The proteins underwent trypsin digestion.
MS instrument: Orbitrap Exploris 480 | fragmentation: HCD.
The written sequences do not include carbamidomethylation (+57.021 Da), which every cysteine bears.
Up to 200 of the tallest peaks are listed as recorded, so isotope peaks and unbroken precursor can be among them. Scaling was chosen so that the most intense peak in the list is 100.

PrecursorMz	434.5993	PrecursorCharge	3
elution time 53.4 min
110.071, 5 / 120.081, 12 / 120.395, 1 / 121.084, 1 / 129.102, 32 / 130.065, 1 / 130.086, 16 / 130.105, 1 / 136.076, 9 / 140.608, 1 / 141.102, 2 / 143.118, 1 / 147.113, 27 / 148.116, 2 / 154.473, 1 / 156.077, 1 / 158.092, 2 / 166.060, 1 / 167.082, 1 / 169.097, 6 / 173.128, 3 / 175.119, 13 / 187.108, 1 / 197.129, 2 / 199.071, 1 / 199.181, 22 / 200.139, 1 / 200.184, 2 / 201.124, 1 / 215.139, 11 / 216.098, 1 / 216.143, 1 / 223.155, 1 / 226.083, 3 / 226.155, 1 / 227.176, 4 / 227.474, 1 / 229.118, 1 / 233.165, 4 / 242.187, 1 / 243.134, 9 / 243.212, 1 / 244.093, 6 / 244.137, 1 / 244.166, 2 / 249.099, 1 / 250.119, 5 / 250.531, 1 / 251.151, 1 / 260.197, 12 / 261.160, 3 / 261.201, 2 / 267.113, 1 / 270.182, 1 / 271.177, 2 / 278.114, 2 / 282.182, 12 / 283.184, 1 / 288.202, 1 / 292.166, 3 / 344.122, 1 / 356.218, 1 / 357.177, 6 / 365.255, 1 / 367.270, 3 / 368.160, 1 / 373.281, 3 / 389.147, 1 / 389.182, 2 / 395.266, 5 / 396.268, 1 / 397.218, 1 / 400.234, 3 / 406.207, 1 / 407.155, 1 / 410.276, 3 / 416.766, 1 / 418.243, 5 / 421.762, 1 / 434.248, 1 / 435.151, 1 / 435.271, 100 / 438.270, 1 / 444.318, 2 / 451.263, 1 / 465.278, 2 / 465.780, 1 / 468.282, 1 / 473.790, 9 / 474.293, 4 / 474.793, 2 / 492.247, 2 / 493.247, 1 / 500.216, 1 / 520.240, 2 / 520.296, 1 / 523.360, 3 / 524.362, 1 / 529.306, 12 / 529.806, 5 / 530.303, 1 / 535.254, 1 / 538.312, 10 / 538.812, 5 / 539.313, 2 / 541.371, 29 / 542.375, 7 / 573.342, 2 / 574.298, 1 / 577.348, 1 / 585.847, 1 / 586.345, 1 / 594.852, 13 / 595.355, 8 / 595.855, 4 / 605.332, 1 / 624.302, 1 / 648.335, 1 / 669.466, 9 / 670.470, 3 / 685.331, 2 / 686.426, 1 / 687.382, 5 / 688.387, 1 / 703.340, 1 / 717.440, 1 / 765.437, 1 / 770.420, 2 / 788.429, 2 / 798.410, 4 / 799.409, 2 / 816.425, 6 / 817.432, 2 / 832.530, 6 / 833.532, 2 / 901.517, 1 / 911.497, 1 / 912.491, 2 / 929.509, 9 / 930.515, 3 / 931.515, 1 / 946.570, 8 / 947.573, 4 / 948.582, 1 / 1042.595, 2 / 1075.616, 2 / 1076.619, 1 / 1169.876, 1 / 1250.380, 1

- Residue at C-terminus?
  K = lysine.

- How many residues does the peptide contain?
  11 residues long.

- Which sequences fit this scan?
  {"ILENYKPAIIK": "99%"}

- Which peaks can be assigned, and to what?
  129.10 (y1-H2O); 130.09 (y1-NH3); 130.11 (y1-H2O isotope); 136.08 (Y immonium); 141.10 (int(PA-CO)); 147.11 (y1); 148.12 (y1 isotope); 169.10 (int(PA)); 199.18 (a2); 200.18 (a2 isotope); 215.14 (int(LE-CO)); 216.10 (int(EN-CO)); 216.14 (int(LE-CO) isotope); 226.08 (int(EN-H2O)); 226.16 (int(KP)); 227.18 (b2); 242.19 (y2-H2O); 243.13 (int(LE)); 244.09 (int(EN)); 244.14 (int(LE) isotope); 250.12 (int(NY-CO)); 260.20 (y2); 261.20 (y2 isotope); 278.11 (int(NY)); 282.18 (int(PAI)); 283.18 (int(PAI) isotope); 292.17 (int(YK)); 356.22 (b3); 357.18 (int(LEN)); 373.28 (y3); 389.15 (int(ENY-H2O)); 395.27 (int(PAII)); 396.27 (int(PAII) isotope); 406.21 (int(NYK)); 407.16 (int(ENY)); 410.28 (int(KPAI)); 416.77 (y7 2+); 444.32 (y4); 465.28 (y8-NH3 2+); 465.78 (y8-NH3 2+ isotope); 473.79 (y8 2+); 474.29 (y8 2+ isotope); 474.79 (y8 2+ 2nd isotope); 520.24 (int(LENY)); 529.31 (y9-H2O 2+); 529.81 (y9-H2O 2+ isotope); 530.30 (y9-H2O 2+ 2nd isotope); 535.25 (int(ENYK)); 538.31 (y9 2+); 538.81 (y9 2+ isotope); 539.31 (y9 2+ 2nd isotope); 541.37 (y5); 542.38 (y5 isotope); 585.85 (y10-H2O 2+); 586.35 (y10-NH3 2+); 594.85 (y10 2+); 595.36 (y10 2+ isotope); 595.86 (y10 2+ 2nd isotope); 669.47 (y6); 670.47 (y6 isotope); 832.53 (y7); 833.53 (y7 isotope); 901.52 (a8); 911.50 (b8-H2O); 912.49 (b8-NH3); 929.51 (b8); 930.52 (b8 isotope); 931.52 (b8 2nd isotope); 946.57 (y8); 947.57 (y8 isotope); 948.58 (y8 2nd isotope); 1042.60 (b9); 1075.62 (y9); 1076.62 (y9 isotope)

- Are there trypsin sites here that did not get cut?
  No site was missed.

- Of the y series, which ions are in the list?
  y1, y2, y3, y4, y5, y6, y7, y8, y9 and y10.

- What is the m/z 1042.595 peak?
  The ion b9 gives the peak at m/z 1042.595; it corresponds to the first 9 residues (ILENYKPAI), charge 1+.